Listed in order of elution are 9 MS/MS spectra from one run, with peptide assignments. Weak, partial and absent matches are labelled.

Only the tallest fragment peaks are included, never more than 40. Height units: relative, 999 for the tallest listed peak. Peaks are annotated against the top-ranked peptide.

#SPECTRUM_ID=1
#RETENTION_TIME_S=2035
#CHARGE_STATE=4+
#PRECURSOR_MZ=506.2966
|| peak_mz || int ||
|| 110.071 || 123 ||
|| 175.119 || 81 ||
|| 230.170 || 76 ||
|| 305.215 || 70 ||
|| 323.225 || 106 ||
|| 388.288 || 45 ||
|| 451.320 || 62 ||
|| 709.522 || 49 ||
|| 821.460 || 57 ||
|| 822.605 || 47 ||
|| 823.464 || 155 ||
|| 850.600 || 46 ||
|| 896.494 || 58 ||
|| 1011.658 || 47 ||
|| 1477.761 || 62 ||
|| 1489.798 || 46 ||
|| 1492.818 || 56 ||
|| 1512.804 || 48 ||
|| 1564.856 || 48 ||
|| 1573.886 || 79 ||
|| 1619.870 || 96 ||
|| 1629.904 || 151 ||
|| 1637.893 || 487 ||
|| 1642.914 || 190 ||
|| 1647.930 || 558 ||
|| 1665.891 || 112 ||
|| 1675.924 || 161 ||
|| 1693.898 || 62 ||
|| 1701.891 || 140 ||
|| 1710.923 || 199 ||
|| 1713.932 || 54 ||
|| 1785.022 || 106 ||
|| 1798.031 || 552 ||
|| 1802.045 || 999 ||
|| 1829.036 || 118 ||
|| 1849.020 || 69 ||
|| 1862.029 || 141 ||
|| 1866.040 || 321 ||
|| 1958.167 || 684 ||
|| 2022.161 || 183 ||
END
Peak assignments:
2022.161	precursor
175.119	y1
305.215	tag ion
896.494	y4
709.522	a1
822.605	a2
850.600	b2
Sequence: [+304.2071]-K[+304.2071]LM[+15.9949]EEC[+57.0215]K[+304.2071]R 0.90
Mods: a TMTpro tag on the N-terminus, a TMTpro tag on K1, oxidation on M3, carbamidomethylation on C6 and a TMTpro tag on K7 | Calculated monoisotopic mass: 2021.1583 Da | Share of listed intensity explained: 8% | Protein match: Vesicle-associated membrane protein-associated protein A (Vapa, Q9Z270)

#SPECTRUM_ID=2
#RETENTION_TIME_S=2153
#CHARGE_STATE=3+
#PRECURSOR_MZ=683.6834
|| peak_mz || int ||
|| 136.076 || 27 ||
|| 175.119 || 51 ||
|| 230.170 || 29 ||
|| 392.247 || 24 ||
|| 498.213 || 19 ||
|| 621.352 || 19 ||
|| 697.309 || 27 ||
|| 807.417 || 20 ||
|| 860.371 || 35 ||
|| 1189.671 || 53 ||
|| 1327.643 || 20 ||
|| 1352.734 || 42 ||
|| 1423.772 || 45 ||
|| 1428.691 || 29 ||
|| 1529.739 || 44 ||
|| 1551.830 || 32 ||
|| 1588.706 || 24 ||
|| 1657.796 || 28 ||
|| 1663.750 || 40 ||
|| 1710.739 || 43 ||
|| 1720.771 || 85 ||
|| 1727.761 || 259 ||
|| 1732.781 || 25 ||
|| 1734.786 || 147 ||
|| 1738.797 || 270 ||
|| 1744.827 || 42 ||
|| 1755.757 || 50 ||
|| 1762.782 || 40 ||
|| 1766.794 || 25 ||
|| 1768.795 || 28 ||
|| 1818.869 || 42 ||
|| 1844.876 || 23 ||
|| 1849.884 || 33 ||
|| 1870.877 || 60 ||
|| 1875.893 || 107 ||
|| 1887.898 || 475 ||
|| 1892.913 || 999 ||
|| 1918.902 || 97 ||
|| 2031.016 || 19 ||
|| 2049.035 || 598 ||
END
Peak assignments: nothing assigned
Sequence: no reliable match

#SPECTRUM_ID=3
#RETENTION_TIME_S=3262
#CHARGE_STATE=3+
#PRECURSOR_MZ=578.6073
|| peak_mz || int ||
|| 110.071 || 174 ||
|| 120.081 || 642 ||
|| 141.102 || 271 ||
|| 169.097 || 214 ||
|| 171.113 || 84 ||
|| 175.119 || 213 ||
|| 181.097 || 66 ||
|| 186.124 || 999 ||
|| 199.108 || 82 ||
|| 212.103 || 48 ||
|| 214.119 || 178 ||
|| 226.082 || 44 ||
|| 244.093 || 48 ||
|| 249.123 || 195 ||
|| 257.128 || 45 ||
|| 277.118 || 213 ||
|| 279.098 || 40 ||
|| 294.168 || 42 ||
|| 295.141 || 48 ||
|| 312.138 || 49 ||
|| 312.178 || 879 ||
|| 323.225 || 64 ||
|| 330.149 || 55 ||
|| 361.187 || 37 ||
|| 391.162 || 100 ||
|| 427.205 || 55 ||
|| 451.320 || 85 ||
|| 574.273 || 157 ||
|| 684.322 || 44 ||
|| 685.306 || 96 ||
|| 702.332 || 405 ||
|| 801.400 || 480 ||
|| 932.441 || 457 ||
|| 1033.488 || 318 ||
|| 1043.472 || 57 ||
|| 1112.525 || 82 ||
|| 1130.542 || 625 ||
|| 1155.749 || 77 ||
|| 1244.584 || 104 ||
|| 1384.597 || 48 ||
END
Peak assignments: nothing assigned
Sequence: no reliable match

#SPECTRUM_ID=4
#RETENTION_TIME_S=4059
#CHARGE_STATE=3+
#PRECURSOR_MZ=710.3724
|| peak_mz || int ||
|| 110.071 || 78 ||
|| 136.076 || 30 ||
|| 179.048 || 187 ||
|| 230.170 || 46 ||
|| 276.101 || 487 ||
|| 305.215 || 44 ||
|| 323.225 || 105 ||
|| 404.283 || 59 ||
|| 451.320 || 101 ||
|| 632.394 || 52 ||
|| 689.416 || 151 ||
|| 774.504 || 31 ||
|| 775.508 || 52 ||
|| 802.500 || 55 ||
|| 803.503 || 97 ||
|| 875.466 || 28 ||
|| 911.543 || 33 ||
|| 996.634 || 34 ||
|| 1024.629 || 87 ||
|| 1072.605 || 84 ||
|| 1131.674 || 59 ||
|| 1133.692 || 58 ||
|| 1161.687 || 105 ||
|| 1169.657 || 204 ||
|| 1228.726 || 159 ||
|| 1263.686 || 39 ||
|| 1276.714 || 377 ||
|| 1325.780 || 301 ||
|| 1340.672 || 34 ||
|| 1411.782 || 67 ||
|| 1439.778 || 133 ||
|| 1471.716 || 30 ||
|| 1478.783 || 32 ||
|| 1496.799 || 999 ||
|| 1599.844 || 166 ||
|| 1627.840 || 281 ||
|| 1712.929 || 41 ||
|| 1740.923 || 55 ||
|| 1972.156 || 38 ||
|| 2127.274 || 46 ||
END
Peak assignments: nothing assigned
Sequence: no reliable match

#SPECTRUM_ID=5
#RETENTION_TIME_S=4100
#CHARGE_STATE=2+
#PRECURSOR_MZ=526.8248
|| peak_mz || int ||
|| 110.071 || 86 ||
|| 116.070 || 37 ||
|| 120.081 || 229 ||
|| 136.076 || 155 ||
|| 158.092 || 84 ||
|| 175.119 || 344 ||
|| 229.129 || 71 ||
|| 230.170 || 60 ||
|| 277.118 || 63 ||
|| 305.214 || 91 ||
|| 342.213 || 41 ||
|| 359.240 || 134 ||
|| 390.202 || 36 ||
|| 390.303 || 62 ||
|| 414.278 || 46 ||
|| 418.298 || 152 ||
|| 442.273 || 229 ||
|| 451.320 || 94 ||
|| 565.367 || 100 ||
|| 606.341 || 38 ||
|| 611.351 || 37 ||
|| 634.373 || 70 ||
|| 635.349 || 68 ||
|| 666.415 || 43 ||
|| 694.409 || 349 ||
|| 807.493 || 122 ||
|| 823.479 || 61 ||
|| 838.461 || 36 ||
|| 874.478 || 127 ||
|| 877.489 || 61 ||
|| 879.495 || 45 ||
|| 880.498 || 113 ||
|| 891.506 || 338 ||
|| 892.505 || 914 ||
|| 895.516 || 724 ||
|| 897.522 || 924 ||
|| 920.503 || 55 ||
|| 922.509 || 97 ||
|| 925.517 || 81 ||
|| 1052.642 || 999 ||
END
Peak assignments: nothing assigned
Sequence: unknown

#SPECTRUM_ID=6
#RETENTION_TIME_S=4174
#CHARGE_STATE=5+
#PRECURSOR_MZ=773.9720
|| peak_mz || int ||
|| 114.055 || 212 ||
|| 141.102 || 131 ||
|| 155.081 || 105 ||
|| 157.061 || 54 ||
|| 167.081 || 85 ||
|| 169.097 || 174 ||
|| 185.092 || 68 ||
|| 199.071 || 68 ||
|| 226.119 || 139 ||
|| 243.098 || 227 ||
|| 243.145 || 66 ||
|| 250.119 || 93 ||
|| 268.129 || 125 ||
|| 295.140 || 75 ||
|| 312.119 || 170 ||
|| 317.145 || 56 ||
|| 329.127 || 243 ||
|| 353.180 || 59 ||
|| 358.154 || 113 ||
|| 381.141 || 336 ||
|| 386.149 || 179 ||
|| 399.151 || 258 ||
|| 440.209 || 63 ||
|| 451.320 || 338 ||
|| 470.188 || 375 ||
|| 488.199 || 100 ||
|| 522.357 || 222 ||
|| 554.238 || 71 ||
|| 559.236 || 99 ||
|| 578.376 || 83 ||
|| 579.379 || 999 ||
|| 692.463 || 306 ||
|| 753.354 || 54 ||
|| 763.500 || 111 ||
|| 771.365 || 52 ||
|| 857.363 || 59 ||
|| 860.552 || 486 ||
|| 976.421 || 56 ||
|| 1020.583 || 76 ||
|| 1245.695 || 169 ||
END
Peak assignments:
579.379	y3
860.552	y6
470.188	b5-H2O
451.320	y1
692.463	y4
399.151	b4-H2O
329.127	AC[+57.0215]P internal
243.098	b2
522.357	y2
114.055	b1
386.149	PGAC[+57.0215] internal
169.097	PA internal
312.119	b3-H2O
1245.695	y10
226.119	PGA internal
141.102	PA-CO internal
763.500	y5
155.081	PG internal
488.199	b5
559.236	b6
167.081	SP-H2O internal
1020.583	y7
554.238	PGAC[+57.0215]PA internal
185.092	SP internal
857.363	b9-H2O
317.145	TQS internal
Sequence: [+42.0106]-AESSAATQSPSVSSSSSGAEPSTLGGGGGSPGAC[+57.0215]PALGAK[+304.2071] 0.90
Mods: acetylation on the N-terminus, carbamidomethylation on C34 and a TMTpro tag on K40 | Calculated monoisotopic mass: 3864.8244 Da | Share of listed intensity explained: 81% | Protein match: Reticulon-3 (Rtn3, Q6RJR6)

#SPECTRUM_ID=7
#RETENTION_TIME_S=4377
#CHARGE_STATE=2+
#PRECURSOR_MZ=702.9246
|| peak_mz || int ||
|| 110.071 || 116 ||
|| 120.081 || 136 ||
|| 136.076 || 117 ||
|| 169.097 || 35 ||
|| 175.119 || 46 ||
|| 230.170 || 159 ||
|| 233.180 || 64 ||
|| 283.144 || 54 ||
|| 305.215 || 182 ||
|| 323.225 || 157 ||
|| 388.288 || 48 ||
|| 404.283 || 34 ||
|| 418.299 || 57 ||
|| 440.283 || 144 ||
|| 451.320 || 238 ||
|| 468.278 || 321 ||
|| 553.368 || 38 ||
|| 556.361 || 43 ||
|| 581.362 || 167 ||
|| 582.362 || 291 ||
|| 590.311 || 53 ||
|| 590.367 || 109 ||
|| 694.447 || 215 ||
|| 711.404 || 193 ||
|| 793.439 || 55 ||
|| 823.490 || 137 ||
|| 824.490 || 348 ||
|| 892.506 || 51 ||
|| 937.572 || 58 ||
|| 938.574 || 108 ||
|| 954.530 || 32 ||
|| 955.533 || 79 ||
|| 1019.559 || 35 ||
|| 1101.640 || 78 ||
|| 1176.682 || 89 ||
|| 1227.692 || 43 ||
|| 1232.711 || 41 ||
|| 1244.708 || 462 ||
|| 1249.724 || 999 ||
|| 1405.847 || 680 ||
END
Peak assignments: nothing assigned
Sequence: no confident match

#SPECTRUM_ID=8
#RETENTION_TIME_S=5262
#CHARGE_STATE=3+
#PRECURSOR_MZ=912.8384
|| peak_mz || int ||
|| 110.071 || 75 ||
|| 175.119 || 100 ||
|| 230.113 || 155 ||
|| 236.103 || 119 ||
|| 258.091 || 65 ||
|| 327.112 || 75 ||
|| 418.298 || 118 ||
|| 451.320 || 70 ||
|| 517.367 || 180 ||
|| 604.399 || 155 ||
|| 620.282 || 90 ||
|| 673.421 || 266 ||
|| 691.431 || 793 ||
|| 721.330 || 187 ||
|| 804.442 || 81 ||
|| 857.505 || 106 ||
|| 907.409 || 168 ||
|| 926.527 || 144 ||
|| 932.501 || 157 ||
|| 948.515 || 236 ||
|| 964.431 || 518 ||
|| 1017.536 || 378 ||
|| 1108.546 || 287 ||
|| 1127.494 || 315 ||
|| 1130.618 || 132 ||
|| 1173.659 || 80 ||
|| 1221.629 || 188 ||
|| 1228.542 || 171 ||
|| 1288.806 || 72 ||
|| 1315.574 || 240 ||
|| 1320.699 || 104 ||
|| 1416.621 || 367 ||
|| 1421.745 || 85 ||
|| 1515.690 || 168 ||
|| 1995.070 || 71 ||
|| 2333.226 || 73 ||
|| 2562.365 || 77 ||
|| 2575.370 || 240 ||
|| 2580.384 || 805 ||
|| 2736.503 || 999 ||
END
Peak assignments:
2736.503	precursor
517.367	b2
175.119	y1
2562.365	b22
2333.226	y22
Sequence: [+304.2071]-VIFLITDGYSNGGDPRPIAASLR 0.35; alternatively another sequence or form 0.65
Looks chimeric with: [+304.2071]-LVSSPC[+57.0215]C[+57.0215]IVTSTYGWTANMER [z=3] - b3 604.399, y5 620.282, b4 691.431, y6 721.330, y7 907.409, b6 948.515, y8 964.431, b7 1108.546, y9 1127.494, b8 1221.629, y10 1228.542, y11 1315.574, b9 1320.699, y12 1416.621, b10 1421.745, y13 1515.690

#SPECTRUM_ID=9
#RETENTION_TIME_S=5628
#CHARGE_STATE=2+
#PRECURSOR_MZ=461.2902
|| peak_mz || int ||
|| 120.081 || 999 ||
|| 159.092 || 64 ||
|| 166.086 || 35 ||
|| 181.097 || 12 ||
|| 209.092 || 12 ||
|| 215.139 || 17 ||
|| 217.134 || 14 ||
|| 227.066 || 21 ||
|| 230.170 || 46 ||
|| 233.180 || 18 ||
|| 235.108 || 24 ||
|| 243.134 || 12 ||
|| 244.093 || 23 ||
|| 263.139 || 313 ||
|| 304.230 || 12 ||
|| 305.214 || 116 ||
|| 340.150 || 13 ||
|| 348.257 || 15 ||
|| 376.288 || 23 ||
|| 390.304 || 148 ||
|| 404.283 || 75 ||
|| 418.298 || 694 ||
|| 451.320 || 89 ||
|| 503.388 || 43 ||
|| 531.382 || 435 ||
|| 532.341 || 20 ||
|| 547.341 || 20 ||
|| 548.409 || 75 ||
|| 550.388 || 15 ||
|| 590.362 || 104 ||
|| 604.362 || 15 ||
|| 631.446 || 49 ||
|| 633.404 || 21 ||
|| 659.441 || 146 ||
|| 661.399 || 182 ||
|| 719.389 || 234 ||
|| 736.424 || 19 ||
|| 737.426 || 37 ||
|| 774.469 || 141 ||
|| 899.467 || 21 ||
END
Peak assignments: nothing assigned
Sequence: no peptide assigned

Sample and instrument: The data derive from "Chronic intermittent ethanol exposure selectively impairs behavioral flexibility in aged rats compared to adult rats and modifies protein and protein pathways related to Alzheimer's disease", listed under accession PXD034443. Biological source: Rattus norvegicus. Sample details: material: hippocampus; time: young adult (8 weeks old at start); tmt mix: ethanol gavage and water gavage rats; fraction: 14. Peptides were produced with trypsin as the protease. Instrument for these spectra: Q Exactive HF.